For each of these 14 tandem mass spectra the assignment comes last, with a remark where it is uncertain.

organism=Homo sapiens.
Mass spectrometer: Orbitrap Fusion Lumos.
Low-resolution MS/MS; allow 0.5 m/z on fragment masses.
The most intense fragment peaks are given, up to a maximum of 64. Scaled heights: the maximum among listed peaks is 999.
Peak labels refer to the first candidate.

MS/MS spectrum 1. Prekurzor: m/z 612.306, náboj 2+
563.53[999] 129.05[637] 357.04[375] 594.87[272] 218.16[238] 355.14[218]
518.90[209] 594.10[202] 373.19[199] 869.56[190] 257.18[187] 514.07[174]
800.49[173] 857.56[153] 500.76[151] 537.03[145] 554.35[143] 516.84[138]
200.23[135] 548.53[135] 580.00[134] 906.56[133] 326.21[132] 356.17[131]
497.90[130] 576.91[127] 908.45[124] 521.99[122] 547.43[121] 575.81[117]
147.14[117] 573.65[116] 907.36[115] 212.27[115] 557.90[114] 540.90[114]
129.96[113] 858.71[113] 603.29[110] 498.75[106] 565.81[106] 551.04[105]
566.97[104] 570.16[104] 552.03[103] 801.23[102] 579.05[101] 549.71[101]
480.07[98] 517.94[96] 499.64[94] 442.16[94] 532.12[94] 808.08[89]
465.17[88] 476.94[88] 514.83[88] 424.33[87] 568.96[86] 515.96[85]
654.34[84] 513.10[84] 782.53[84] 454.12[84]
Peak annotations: 357.04 y3-H2O+; 480.07 b5-H2O+; 497.90 b5+; 563.53 prec-H3PO4++
ID: KALQGPSS(ph)LDK
Conf.: 35%
Next best: KALQGPS(ph)SLDK 30%; something else 35%

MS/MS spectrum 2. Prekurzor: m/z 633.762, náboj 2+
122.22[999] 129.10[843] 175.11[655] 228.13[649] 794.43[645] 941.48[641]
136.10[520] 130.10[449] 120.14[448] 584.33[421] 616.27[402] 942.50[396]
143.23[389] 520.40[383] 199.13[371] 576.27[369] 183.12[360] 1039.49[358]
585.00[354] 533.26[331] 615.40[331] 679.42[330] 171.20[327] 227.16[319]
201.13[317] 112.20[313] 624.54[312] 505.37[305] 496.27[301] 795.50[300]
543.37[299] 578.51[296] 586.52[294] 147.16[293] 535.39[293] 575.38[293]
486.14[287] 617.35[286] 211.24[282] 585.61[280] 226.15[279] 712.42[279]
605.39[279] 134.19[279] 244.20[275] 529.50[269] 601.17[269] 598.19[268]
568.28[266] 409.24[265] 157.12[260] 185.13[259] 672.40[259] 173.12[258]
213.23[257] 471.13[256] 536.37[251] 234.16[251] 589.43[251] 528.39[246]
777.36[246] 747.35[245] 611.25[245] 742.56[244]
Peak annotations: 120.14 F immonium; 136.10 Y immonium; 157.12 y1-H2O+; 175.11 y1+; 211.24 b2-NH3+; 228.13 b2+; 409.24 y3+; 496.27 y4+; 520.40 y8++; 528.39 y9-H3PO4++; 584.33 prec-H3PO4++; 624.54 prec-H2O++; 679.42 y6-H3PO4+; 777.36 y6+; 794.43 y7-H3PO4+; 795.50 y7-H3PO4+ M+1; 941.48 y8-H3PO4+; 942.50 y8-H3PO4+ M+1; 1039.49 y8+
ID: INFDS(ph)NSAYR
Conf.: 80%
Next best: INFDSNS(ph)AYR 20%

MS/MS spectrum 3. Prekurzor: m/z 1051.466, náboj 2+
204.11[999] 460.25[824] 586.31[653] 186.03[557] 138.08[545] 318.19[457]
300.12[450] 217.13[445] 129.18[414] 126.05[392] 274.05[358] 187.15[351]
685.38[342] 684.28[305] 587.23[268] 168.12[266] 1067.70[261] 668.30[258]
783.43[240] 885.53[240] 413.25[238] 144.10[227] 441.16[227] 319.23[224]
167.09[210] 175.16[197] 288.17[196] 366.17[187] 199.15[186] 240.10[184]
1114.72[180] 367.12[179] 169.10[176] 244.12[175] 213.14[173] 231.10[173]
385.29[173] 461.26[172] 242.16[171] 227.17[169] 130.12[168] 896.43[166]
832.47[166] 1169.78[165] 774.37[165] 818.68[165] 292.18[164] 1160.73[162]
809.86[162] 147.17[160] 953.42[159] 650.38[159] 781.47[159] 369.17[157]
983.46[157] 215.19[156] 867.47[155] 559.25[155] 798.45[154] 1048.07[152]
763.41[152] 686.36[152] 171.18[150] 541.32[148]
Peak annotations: 175.16 y1+; 199.15 b2-H2O+; 217.13 b2+; 300.12 b3-H2O+; 318.19 b3+; 413.25 b4-H2O+; 460.25 y4+; 461.26 y4+ M+1; 541.32 b5-H2O+; 559.25 b5+; 586.31 y6-H3PO4+; 587.23 y6-H3PO4+ M+1; 684.28 y6+; 685.38 y7-H3PO4+; 686.36 y7-H3PO4+ M+1; 783.43 y7+; 798.45 y8-H3PO4+; 885.53 y9-H3PO4+; 896.43 y8+; 983.46 y9+; 1114.72 y11-H3PO4+
ID: SETIQDTDTQSLVGS(ph)PSTR
Conf.: 98%

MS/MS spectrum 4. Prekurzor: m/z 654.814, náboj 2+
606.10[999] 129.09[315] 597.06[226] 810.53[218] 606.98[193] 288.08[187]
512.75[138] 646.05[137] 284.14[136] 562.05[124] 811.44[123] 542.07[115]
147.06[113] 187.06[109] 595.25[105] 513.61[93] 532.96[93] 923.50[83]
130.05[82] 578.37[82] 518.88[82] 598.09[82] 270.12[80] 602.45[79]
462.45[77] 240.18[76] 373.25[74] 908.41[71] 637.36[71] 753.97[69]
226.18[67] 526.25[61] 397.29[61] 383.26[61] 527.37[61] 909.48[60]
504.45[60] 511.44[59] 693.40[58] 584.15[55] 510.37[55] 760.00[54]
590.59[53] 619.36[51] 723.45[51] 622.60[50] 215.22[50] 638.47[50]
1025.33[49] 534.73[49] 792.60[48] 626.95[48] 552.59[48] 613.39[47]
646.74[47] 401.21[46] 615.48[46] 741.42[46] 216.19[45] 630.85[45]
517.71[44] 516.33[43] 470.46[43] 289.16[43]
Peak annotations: 129.09 y1-H2O+; 147.06 y1+; 187.06 b2+; 270.12 b3-H2O+; 284.14 y2+; 288.08 b3+; 373.25 a4+; 383.26 b4-H2O+; 397.29 y3+; 401.21 b4+; 512.75 y9-H3PO4++; 526.25 y4+; 532.96 b10-H3PO4++; 562.05 y9++; 595.25 y5-H2O+; 606.10 prec-H3PO4++; 613.39 y5+; 619.36 y10++; 646.05 prec-H2O++; 723.45 y6-H2O+; 741.42 y6+; 810.53 y7-H3PO4+; 811.44 y7-H3PO4+ M+1; 908.41 y7+; 923.50 y8-H3PO4+; 1025.33 b9+
ID: ADTIS(ph)KSELHK
Conf.: 75%
Next best: ADTISKS(ph)ELHK 25%

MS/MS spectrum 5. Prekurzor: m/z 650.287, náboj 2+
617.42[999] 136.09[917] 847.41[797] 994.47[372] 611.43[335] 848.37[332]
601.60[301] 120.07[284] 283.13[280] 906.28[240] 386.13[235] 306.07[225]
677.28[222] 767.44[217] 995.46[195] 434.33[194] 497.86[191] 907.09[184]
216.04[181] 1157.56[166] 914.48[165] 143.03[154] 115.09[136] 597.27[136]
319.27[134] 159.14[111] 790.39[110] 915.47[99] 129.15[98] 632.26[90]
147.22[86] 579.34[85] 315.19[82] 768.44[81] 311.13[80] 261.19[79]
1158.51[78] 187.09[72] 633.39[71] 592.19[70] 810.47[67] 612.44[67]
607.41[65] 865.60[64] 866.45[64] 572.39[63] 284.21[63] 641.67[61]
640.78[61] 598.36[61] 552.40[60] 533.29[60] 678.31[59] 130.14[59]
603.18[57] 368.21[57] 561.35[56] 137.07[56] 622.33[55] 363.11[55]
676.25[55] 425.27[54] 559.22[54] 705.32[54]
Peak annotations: 115.09 a2+; 120.07 F immonium; 129.15 y1-H2O+; 136.09 Y immonium; 143.03 b2+; 147.22 y1+; 306.07 b3+; 319.27 y3+; 425.27 a4+; 434.33 y4+; 497.86 y8++; 579.34 y9++; 677.28 y5+; 678.31 y5+ M+1; 790.39 y6+; 847.41 y7+; 848.37 y7+ M+1; 994.47 y8+; 995.46 y8+ M+1; 1157.56 y9+; 1158.51 y9+ M+1
ID: AAYFGIY(ph)DTAK
Conf.: 80%
Next best: AAY(ph)FGIYDTAK 20%

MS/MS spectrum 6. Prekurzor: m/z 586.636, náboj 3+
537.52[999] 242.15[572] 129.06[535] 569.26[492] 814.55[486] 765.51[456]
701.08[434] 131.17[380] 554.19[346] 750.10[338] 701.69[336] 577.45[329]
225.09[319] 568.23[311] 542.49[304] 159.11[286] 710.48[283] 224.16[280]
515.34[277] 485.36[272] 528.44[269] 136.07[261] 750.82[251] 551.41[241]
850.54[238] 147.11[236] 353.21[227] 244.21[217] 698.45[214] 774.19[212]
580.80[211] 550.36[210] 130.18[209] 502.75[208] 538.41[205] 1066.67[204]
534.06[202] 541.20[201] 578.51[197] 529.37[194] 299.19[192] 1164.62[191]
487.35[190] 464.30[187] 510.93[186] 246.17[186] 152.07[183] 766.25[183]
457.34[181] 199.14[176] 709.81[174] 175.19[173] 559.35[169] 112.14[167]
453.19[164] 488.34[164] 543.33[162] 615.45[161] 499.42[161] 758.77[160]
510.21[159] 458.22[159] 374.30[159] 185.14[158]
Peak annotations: 129.06 y1-H2O+; 147.11 y1+; 224.16 b2-H2O+; 225.09 b2-NH3+; 242.15 b2+; 244.21 y4++; 246.17 y2+; 353.21 b3-NH3+; 374.30 y3+; 457.34 b4+; 485.36 y9-H3PO4++; 487.35 y4+; 534.06 y10-H3PO4++ or y9++; 554.19 prec-H3PO4+++; 580.80 prec-H2O+++; 615.45 y5+; 698.45 y6-H2O+; 758.77 y13++; 774.19 y14-H3PO4++; 1066.67 y10-H3PO4+; 1164.62 y10+
ID: LQQSHPLS(ph)ATQIQVK
Conf.: 55%
Next best: LQQSHPLSAT(ph)QIQVK 45%

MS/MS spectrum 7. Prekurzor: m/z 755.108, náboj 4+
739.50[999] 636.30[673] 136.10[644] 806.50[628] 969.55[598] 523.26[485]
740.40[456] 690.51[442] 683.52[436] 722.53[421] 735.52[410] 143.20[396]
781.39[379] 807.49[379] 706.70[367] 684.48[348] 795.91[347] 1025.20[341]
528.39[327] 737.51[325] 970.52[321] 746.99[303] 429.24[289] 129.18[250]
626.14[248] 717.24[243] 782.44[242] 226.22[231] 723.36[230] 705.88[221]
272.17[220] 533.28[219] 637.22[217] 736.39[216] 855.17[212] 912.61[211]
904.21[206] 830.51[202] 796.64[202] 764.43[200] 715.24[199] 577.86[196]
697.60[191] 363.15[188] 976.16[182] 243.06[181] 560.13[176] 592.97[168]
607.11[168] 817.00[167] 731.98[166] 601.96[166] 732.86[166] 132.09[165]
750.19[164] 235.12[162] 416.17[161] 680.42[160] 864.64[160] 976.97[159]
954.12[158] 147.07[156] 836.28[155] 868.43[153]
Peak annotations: 129.18 a1+ or y1-H2O+; 136.10 Y immonium; 147.07 y1+; 363.15 y3+; 523.26 y4+; 626.14 b12-H3PO4++; 636.30 y5+; 637.22 y5+ M+1; 690.51 b13-H3PO4++; 735.52 y6+; 736.39 y6+ M+1; 739.50 b13++; 746.99 b14-H3PO4++; 764.43 b7-H2O+; 795.91 b14++; 806.50 y7+; 807.49 y7+ M+1; 830.51 b15-H2O++; 855.17 b16-H3PO4++; 904.21 b16++; 969.55 y8+; 970.52 y8+ M+1; 976.16 b18-H3PO4++; 1025.20 b18++
ID: RRPVSVSPSSS(ph)QEISENQYAVIC(cam)SEK
Conf.: 25%
Next best: RRPVSVS(ph)PSSSQEISENQYAVIC(cam)SEK 25%; RRPVSVSPSS(ph)SQEISENQYAVIC(cam)SEK 25%; RRPVSVSPS(ph)SSQEISENQYAVIC(cam)SEK 20%

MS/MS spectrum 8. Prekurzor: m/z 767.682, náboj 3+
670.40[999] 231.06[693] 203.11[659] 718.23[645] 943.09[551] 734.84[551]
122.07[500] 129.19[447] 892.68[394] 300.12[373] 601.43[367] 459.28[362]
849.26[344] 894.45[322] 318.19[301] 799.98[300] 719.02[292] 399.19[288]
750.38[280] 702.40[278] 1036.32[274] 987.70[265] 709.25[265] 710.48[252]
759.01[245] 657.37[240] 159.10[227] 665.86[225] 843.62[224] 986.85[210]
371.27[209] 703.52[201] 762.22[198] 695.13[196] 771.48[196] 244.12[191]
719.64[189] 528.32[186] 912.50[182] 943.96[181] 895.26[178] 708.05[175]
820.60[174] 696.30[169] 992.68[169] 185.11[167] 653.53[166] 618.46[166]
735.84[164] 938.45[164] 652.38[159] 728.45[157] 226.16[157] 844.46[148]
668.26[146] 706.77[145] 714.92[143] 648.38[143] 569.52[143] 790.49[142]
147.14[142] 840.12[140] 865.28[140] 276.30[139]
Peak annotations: nothing assigned
ID: unassigned

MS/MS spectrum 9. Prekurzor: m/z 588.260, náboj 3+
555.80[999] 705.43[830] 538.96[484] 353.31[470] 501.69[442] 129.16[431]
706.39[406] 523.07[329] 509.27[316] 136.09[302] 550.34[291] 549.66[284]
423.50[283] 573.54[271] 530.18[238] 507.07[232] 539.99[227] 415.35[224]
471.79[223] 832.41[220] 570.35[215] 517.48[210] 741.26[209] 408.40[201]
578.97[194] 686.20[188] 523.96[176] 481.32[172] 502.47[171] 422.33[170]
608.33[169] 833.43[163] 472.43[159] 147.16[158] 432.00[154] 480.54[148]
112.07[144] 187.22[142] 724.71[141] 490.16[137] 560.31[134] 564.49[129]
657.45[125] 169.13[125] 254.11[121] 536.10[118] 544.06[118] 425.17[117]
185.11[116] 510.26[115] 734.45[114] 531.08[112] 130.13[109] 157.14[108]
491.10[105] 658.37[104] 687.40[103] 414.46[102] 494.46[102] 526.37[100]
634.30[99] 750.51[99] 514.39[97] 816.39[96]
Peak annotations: 129.16 y1-H2O+; 147.16 y1+; 157.14 a2+; 185.11 b2+; 254.11 b3-H3PO4+; 353.31 y7++ or b4-H3PO4+; 422.33 y4+; 509.27 y5+; 510.26 y5+ M+1; 555.80 prec-H3PO4+++; 573.54 y11++; 608.33 y6+; 705.43 y7+; 832.41 b8-H3PO4+
ID: SPS(ph)VS(ph)PSKQPVSTSSK
Conf.: 50%
Next best: S(ph)PSVS(ph)PSKQPVSTSSK 35%; something else 15%

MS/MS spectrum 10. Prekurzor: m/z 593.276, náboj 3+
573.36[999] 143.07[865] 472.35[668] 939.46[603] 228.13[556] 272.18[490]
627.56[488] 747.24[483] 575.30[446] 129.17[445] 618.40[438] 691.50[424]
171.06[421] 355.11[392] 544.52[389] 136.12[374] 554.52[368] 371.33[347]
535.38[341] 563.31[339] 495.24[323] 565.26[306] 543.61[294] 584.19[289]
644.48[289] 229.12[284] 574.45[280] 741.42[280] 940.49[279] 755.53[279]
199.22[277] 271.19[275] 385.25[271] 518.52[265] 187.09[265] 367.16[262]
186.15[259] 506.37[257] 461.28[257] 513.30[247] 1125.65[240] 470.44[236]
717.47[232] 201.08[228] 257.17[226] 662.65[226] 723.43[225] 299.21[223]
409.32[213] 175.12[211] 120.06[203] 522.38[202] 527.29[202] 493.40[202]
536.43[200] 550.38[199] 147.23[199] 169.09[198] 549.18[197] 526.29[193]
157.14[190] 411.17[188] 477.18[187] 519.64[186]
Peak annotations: 143.07 a2+; 157.14 y1-H2O+; 171.06 b2+; 175.12 y1+; 228.13 b3+; 271.19 a4+; 272.18 y2+; 299.21 b4+; 371.33 b10++; 385.25 y3+; 409.32 b6-H2O+; 470.44 b12-H3PO4++ or y9-H3PO4++; 472.35 y4+; 527.29 a8+; 554.52 b14-H3PO4++; 563.31 y11-H3PO4++; 573.36 y5+; 574.45 y5+ M+1; 627.56 y13-H3PO4++; 644.48 y6+; 691.50 y15-H3PO4++; 723.43 y7-H2O+; 741.42 y7+; 755.53 y17-H3PO4++; 939.46 b12-H3PO4+ or y9-H3PO4+
ID: GLGAGAGAGEES(ph)PATSLPR
Conf.: 99%

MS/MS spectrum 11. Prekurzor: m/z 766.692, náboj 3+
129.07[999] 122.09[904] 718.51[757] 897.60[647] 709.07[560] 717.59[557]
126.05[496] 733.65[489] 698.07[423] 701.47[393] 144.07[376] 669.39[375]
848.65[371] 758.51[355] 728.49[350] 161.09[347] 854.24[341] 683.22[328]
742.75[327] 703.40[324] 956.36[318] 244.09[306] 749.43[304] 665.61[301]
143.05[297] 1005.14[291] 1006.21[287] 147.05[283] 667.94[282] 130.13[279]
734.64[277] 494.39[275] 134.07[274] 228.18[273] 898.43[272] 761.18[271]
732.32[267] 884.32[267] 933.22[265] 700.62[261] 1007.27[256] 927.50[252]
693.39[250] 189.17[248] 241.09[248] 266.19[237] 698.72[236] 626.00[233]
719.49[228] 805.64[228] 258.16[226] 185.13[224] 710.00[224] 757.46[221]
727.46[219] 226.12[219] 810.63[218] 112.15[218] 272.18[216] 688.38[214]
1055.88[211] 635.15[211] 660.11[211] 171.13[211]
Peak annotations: 129.07 y1-H2O+; 147.05 y1+; 161.09 a2+; 171.13 b2-H2O+; 189.17 b2+; 266.19 y2-H2O+; 272.18 b3-H2O+; 494.39 y4+; 718.51 y6+; 719.49 y6+ M+1; 749.43 y7-H3PO4+; 810.63 y16++ or b19-H2O++; 848.65 y18-H3PO4++; 854.24 y17++ or b20-H3PO4++; 897.60 y18++; 927.50 y20-H3PO4++; 933.22 y19++; 1005.14 y21++; 1055.88 y22++
ID: TSTGSASSSAAVAASSKEGS(ph)PLHK
Conf.: 90%

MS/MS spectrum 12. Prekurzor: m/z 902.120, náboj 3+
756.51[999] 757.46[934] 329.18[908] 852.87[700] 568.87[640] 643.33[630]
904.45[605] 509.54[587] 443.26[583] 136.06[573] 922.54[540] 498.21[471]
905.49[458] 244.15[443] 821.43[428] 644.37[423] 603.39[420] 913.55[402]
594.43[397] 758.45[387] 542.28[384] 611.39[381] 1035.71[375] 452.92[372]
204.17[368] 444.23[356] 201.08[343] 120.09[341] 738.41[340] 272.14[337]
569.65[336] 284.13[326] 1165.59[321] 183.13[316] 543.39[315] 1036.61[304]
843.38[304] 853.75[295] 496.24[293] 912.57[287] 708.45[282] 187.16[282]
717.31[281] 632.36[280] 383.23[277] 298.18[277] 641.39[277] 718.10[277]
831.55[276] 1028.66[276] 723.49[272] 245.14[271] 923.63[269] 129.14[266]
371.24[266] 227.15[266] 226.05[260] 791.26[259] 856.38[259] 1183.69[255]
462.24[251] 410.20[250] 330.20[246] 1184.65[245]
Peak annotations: 183.13 a2+; 272.14 y2+; 329.18 y3+; 443.26 y4+; 496.24 b5+; 542.28 y5+; 611.39 b6+; 641.39 y12++; 643.33 y6+; 708.45 b7+; 756.51 y7+; 821.43 b8+; 904.45 b9-H2O+; 912.57 y9+; 922.54 b9+; 923.63 b9+ M+1; 1035.71 b10+; 1036.61 b10+ M+1; 1183.69 y12-H3PO4+
ID: IPADVDPLTITSSLSS(ph)DGVLTVNGPR
Conf.: 55%
Next best: IPADVDPLTITSSLS(ph)SDGVLTVNGPR 30%; IPADVDPLTITS(ph)SLSSDGVLTVNGPR 5%

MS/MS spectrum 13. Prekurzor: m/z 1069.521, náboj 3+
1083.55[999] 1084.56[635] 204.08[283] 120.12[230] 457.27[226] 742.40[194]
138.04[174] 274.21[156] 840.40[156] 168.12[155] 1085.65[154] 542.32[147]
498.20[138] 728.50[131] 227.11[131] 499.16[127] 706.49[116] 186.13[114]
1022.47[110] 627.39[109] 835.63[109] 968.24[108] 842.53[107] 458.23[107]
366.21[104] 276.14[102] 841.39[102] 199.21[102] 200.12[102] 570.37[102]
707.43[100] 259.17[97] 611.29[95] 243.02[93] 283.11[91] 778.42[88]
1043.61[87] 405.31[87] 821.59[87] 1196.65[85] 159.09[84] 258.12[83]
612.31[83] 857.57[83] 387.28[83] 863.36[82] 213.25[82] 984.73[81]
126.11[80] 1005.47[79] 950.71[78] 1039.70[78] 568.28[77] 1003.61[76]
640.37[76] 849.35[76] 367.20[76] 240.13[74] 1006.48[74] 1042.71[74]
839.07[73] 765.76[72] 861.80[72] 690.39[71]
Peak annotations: nothing assigned
ID: no peptide assigned

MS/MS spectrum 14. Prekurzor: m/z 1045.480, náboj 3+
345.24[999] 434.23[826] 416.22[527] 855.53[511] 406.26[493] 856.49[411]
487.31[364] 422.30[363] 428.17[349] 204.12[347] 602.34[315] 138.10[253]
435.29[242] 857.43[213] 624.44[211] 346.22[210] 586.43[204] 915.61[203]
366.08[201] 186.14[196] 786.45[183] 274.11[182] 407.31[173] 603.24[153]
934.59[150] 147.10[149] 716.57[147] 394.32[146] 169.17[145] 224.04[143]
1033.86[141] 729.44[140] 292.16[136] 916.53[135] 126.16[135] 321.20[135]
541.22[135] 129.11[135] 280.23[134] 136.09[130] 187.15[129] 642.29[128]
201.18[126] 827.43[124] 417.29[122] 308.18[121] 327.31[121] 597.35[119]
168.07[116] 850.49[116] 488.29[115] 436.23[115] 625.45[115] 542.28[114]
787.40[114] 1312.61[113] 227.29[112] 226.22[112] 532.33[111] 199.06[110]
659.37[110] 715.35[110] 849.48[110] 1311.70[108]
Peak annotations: nothing assigned
ID: unidentified